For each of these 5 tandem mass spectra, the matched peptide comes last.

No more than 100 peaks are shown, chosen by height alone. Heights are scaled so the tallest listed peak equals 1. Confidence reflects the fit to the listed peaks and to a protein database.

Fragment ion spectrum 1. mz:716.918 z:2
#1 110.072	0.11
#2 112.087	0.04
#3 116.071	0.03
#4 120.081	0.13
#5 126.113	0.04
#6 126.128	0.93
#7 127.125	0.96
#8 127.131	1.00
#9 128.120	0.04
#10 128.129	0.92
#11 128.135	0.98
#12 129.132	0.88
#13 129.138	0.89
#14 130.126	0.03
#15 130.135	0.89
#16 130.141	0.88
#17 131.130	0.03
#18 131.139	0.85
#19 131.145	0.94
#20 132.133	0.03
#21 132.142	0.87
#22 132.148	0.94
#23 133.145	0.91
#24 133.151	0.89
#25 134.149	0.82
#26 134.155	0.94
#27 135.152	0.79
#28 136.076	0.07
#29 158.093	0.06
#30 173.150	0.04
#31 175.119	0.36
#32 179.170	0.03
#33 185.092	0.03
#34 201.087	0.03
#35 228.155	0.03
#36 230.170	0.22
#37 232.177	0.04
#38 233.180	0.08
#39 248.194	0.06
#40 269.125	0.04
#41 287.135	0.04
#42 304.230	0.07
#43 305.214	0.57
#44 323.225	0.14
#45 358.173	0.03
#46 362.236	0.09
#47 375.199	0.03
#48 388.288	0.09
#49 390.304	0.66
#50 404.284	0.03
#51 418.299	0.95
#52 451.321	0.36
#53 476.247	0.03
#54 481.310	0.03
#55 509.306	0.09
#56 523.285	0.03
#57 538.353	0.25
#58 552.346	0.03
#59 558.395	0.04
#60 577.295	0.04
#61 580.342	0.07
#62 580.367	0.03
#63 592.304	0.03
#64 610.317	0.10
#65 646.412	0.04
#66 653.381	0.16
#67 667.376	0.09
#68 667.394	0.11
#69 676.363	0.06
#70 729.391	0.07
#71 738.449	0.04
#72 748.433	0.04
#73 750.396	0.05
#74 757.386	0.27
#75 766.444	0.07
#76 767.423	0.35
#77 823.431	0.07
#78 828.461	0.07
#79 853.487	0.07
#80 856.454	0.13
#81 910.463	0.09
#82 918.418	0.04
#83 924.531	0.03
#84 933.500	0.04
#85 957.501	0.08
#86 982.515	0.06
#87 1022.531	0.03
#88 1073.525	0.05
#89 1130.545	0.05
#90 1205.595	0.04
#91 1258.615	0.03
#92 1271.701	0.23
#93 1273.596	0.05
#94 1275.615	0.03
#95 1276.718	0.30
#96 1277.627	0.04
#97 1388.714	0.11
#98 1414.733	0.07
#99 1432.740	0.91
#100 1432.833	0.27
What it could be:
  (+304.21)-GFASVSEK(+304.21) 90%
Mods: a TMTpro tag on the N-terminus and a TMTpro tag on K8
Elemental formula: C52[13C]14H107N11[15N]4O19
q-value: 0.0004
What each peak is: reporter ion (127.131), reporter ion (128.135), reporter ion (127.125), reporter ion (131.145), reporter ion (132.148), reporter ion (134.155), reporter ion (126.128), reporter ion (128.129), reporter ion (133.145), reporter ion (129.138), reporter ion (130.135), reporter ion (133.151), reporter ion (129.132), reporter ion (130.141), reporter ion (132.142), reporter ion (131.139), reporter ion (134.149), reporter ion (135.152), cleaved tag (305.214), y1 (451.321), precursor (1432.833), immonium F (120.081), y3 (667.394), b1 (362.236), b4 (667.376), b2 (509.306), b5 (766.444), b3 (580.342), b7 (982.515), b5-H2O (748.433), a5 (738.449), a2 (481.310), y6 (924.531), y2 (580.367), reporter ion (132.133), a3 (552.346)

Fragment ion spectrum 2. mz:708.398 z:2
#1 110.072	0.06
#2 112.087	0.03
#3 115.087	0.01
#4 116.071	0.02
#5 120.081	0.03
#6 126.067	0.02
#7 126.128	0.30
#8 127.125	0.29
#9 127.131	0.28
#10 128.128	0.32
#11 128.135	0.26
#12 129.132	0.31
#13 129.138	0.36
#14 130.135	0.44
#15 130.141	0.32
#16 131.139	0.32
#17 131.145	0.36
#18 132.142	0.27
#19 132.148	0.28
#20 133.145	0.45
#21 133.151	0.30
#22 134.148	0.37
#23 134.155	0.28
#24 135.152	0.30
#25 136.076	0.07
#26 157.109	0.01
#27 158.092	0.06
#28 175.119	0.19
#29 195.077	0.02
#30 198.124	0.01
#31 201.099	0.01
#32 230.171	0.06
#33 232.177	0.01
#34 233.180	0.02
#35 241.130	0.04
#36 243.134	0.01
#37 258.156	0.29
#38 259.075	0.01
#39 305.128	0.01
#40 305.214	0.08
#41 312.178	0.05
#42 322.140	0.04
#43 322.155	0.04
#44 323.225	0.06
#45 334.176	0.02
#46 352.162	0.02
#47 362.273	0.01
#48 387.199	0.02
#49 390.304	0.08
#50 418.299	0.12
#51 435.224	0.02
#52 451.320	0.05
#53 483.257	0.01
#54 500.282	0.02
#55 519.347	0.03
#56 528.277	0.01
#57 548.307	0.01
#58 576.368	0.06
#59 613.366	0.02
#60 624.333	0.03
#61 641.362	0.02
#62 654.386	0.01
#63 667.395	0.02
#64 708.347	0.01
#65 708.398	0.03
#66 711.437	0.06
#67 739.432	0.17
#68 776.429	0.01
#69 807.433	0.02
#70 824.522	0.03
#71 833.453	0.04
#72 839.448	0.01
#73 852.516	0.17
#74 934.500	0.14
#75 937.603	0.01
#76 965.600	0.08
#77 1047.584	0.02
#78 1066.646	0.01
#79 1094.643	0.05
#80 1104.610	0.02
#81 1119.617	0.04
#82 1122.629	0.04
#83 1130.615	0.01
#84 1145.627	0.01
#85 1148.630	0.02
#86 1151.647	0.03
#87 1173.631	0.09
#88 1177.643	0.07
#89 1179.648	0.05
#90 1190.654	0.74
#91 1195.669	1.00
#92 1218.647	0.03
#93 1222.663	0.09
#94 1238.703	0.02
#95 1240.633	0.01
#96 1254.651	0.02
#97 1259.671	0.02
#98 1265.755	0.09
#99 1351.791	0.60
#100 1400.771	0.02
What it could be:
  (+304.21)-ITGYLLEM(+15.99)R 99%
Mods: a TMTpro tag on the N-terminus and oxidation on M8
Elemental formula: C57[13C]7H107N13[15N]2O18S
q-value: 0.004
What each peak is: reporter ion (133.145), reporter ion (130.135), reporter ion (134.148), reporter ion (129.138), reporter ion (131.145), reporter ion (131.139), reporter ion (130.141), reporter ion (128.128), reporter ion (129.132), reporter ion (133.151), reporter ion (126.128), reporter ion (135.152), reporter ion (127.125), y2-CH4SO (258.156), reporter ion (127.131), reporter ion (132.148), reporter ion (134.155), reporter ion (132.142), reporter ion (128.135), y1 (175.119), b5 (852.516), b4 (739.432), y8-CH4SO (934.500), b1 (418.299), cleaved tag (305.214), b6 (965.600), a1 (390.304), immonium Y (136.076), b3 (576.368), y1-NH3 (158.092), a4 (711.437), b7 (1094.643), y2 (322.155), y7-CH4SO (833.453), TGY internal (322.140), immonium R-NH3 (112.087), precursor²⁺ (708.398), b2 (519.347), a5 (824.522), TGYL internal (435.224), y5-CH4SO (613.366), y4-CH4SO (500.282), y3-CH4SO (387.199), GYL internal (334.176), a7 (1066.646), y6-CH4SO (776.429), a6 (937.603), y2-NH3 (305.128), y1-H2O (157.109)

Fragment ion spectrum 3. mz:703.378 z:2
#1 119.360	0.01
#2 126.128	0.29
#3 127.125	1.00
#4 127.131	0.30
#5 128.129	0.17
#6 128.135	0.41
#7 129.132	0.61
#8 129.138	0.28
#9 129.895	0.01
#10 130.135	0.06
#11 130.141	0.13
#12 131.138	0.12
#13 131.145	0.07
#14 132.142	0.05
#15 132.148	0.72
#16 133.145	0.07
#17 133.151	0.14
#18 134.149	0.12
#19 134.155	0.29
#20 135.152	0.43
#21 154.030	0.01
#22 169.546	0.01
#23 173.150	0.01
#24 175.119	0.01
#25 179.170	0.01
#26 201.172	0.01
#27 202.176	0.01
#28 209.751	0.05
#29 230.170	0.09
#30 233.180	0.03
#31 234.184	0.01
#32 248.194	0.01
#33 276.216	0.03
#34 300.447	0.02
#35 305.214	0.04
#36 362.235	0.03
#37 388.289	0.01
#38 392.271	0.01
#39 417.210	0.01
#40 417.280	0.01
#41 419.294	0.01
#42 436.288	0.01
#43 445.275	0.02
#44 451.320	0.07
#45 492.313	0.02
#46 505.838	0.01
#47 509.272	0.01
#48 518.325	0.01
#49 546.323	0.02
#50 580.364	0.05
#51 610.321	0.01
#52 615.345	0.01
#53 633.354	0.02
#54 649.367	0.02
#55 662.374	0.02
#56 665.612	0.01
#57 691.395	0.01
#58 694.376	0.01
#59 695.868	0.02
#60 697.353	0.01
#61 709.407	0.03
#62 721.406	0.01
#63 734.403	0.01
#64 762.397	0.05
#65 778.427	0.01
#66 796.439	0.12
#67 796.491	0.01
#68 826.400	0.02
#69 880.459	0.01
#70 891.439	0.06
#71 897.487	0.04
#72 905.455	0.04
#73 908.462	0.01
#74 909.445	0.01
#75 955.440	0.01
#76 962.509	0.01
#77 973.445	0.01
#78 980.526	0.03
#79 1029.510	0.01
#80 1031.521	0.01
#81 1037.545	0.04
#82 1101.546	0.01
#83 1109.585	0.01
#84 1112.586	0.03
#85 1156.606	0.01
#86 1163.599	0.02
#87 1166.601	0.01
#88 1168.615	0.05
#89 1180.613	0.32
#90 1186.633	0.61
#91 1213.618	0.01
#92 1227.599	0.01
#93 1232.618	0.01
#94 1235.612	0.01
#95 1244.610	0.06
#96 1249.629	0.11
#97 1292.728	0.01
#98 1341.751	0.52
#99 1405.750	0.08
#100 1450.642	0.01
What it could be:
  (+304.21)-GM(+15.99)TSEEK(+304.21) 90%
Mods: a TMTpro tag on the N-terminus, oxidation on M2 and a TMTpro tag on K7
Elemental formula: C46[13C]14H102N10[15N]4O21S
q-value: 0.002
What each peak is: reporter ion (127.125), reporter ion (132.148), reporter ion (129.132), reporter ion (135.152), reporter ion (128.135), reporter ion (127.131), reporter ion (126.128), reporter ion (134.155), reporter ion (129.138), reporter ion (128.129), reporter ion (133.151), reporter ion (130.141), y4 (796.439), reporter ion (134.149), reporter ion (131.138), precursor (1405.750), reporter ion (133.145), y1 (451.320), reporter ion (131.145), reporter ion (130.135), b6-CH4SO (891.439), reporter ion (132.142), y2 (580.364), b5-CH4SO (762.397), cleaved tag (305.214), y5 (897.487), b1 (362.235), y3 (709.407), y6-CH4SO (980.526), b4-CH4SO (633.354), b3-CH4SO (546.323), b5 (826.400), b2-CH4SO (445.275), b2 (509.272), y5-NH3 (880.459), y4-H2O (778.427), b6 (955.440), b3 (610.321), precursor-H2O²⁺ (694.376), y3-H2O (691.395), b4 (697.353)

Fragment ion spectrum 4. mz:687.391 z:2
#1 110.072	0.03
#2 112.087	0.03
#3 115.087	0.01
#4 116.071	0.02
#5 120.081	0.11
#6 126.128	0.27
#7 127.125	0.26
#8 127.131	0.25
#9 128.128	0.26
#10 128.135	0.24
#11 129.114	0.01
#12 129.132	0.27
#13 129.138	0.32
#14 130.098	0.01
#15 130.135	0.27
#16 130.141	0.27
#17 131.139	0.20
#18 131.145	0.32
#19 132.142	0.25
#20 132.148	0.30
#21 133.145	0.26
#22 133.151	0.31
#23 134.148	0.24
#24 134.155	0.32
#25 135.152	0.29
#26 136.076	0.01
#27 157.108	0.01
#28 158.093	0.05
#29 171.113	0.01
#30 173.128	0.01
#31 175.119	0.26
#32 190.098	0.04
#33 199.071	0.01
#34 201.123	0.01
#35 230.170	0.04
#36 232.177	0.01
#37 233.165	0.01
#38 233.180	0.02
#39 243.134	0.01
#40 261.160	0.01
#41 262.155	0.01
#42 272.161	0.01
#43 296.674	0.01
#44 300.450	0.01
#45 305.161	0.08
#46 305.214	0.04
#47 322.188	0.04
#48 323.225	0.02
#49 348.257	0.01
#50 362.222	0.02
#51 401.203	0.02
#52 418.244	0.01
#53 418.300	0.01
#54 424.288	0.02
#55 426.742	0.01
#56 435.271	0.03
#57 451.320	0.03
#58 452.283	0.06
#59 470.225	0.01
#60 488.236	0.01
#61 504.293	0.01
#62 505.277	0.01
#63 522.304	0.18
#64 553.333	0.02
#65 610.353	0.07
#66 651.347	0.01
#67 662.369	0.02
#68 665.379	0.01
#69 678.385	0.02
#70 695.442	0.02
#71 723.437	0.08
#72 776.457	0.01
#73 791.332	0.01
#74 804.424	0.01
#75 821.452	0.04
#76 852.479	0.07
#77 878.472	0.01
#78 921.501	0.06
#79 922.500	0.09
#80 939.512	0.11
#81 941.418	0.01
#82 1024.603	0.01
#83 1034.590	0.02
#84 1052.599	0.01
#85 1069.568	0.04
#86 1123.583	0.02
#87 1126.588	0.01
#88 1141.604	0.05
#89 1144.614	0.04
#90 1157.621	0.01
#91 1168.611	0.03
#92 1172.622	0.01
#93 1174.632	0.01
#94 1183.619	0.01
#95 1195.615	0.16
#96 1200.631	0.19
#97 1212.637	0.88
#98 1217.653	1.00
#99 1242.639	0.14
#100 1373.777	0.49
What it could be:
  (+304.21)-FTGLESIFR 99%
Mods: a TMTpro tag on the N-terminus
Elemental formula: C58[13C]7H101N13[15N]2O17
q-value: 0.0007
What each peak is: precursor (1373.777), reporter ion (134.155), reporter ion (131.145), reporter ion (129.138), reporter ion (133.151), reporter ion (132.148), reporter ion (135.152), reporter ion (126.128), reporter ion (129.132), reporter ion (130.135), reporter ion (130.141), reporter ion (133.145), reporter ion (127.125), reporter ion (128.128), y1 (175.119), reporter ion (127.131), reporter ion (132.142), reporter ion (128.135), reporter ion (134.148), reporter ion (131.139), y4 (522.304), immonium F (120.081), b6 (939.512), y8 (922.500), b4 (723.437), y2-NH3 (305.161), b3 (610.353), b5 (852.479), b1 (452.283), b6-H2O (921.501), y1-NH3 (158.093), y2 (322.188), cleaved tag (305.214), y7 (821.452), y3 (435.271), immonium R-NH3 (112.087), b7-H2O (1034.590), TGLE internal (401.203), a1 (424.288), b2 (553.333), a4 (695.442), precursor-H2O²⁺ (678.385), y5 (651.347), y4-H2O (504.293), b7 (1052.599), y4-NH3 (505.277), a7 (1024.603), y1-H2O (157.108), TGL internal (272.161), y3-NH3 (418.244), y7-NH3 (804.424), immonium R (129.114)

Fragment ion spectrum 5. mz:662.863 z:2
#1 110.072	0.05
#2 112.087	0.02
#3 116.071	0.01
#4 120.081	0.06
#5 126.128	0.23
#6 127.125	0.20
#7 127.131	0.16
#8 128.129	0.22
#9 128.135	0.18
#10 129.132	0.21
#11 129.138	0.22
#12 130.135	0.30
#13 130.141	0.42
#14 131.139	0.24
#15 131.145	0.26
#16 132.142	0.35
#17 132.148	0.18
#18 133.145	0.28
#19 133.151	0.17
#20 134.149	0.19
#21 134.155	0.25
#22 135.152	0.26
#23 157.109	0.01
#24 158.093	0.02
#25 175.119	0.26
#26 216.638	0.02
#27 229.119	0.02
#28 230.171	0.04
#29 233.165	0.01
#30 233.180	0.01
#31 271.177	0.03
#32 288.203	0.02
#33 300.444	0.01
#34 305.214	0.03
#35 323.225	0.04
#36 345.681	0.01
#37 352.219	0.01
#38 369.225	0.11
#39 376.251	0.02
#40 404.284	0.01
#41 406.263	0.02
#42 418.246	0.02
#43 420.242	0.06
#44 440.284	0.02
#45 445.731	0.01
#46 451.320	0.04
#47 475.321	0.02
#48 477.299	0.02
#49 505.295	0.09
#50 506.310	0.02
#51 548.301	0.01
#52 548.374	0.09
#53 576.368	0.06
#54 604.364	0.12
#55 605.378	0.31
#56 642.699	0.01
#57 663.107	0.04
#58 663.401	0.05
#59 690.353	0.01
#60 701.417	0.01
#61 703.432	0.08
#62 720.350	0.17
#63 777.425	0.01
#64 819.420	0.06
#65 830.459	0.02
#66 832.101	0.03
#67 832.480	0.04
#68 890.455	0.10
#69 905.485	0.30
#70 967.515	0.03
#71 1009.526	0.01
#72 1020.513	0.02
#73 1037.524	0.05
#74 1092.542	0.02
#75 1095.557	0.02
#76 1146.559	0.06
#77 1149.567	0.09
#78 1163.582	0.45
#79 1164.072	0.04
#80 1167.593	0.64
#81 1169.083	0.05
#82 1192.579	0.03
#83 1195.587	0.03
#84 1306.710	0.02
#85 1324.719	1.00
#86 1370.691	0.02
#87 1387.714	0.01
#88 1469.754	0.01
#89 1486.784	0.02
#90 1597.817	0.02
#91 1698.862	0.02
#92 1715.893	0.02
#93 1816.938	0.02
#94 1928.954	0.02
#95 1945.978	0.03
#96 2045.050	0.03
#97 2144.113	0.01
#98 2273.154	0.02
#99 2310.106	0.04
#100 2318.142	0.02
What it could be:
  (+304.21)-DGAGDVAFIR 99%
Mods: a TMTpro tag on the N-terminus
Elemental formula: C52[13C]7H94N14[15N]2O18
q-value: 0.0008
What each peak is: precursor (1324.719), reporter ion (130.141), reporter ion (132.142), y5 (605.378), reporter ion (130.135), y9 (905.485), reporter ion (133.145), reporter ion (135.152), reporter ion (131.145), y1 (175.119), reporter ion (134.155), reporter ion (131.139), reporter ion (126.128), reporter ion (129.138), reporter ion (128.129), reporter ion (129.132), reporter ion (127.125), reporter ion (134.149), reporter ion (128.135), reporter ion (132.148), reporter ion (133.151), b5 (720.350), reporter ion (127.131), b7 (890.455), b6 (819.420), b1 (420.242), immonium F (120.081), b8 (1037.524), y2-NH3 (271.177), cleaved tag (305.214), y1-NH3 (158.093), immonium R-NH3 (112.087), y3-NH3 (418.246), y4 (506.310), y2 (288.203), y8-H2O (830.459), b3 (548.301), a8 (1009.526), y7 (777.425), y1-H2O (157.109)

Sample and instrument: The sample under study is from Homo sapiens. Heart tissue reduced/alkylated (TCEP, chloroacetamide), SP3 Lys-C/trypsin digestion, TiO2 then Fe-NTA phosphopeptide enrichment, TMTpro labelling, high-pH reversed-phase fractionation into 12 fractions, nanoLC C18 on Q Exactive HF-X, DDA top15 HCD. The digest was prepared with trypsin. The spectra were recorded on Q Exactive HF-X. Where isotope peaks gave a fragment's charge, it was converted to its singly charged m/z.